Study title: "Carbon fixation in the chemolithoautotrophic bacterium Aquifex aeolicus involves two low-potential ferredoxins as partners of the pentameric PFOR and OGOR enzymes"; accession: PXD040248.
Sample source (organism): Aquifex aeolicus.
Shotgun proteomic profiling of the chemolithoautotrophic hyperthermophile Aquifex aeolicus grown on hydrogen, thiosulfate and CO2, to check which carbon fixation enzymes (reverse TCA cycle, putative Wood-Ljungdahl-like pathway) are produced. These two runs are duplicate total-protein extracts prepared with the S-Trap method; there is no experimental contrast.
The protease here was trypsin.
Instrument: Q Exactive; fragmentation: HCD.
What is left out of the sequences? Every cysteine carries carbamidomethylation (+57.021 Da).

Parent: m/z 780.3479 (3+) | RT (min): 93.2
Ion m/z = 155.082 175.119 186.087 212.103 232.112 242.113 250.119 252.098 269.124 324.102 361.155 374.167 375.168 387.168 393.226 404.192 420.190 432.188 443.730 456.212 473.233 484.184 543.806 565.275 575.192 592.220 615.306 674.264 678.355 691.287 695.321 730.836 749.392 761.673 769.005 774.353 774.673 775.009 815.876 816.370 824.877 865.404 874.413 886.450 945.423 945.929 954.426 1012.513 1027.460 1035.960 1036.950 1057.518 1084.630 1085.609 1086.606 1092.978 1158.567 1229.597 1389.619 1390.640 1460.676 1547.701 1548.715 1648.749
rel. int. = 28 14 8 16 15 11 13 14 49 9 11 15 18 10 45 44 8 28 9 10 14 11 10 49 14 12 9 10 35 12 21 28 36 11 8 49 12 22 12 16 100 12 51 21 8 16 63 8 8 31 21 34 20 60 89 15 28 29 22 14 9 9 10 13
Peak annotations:
mz,ion
824.88,y(16)^2
954.43,y(18)^2
874.41,y(17)^2
774.35,y(15)^2
269.12,b(3)
565.28,y(5)
393.23,y(3)
404.19,a(4)
749.39,y(7)
678.36,y(6)
1057.52,y(10)
1035.96,y(19)^2
1229.60,y(12)
432.19,b(4)
1158.57,y(11)
155.08,b(2)
730.84,y(14)^2
1389.62,y(13)
775.01,prec-NH3^3 13C
695.32,y(13)^2
886.45,y(8)
375.17,int(PNY)
212.10,int(PN)
945.93,y(18)-H2O^2 13C
816.37,y(16)-NH3^2
1092.98,y(20)^2
575.19,b(5)-NH3
175.12,y(1)
252.10,b(3)-NH3
1648.75,y(16)
691.29,b(6)
774.67,prec-NH3^3
592.22,b(5)
815.88,y(16)-H2O^2
865.40,y(17)-H2O^2
361.16,int(CVT)
674.26,b(6)-NH3
1548.72,y(15) 13C
324.10,int(YC)
615.31,y(12)^2
1547.70,y(15)
443.73,y(8)^2
1460.68,y(14)
945.42,y(18)-H2O^2
Possible sequences: {"GPNYCVTSACATGNHAIGDAFR": 0.99}
Elemental formula: C97H147N31O33S2 | Theoretical neutral mass: 2338.0219 Da | Precursor error: -0.0 ppm | Explained intensity: 75% | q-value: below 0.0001 | From protein: 3-oxoacyl-[acyl-carrier-protein] synthase 2 (fabF, O67612) | Position in protein: 156-177 | Neutral mass: 2338.022 Da | Stretches of unproven order: G1-P2, G13-N14, G18-D19, A20-F21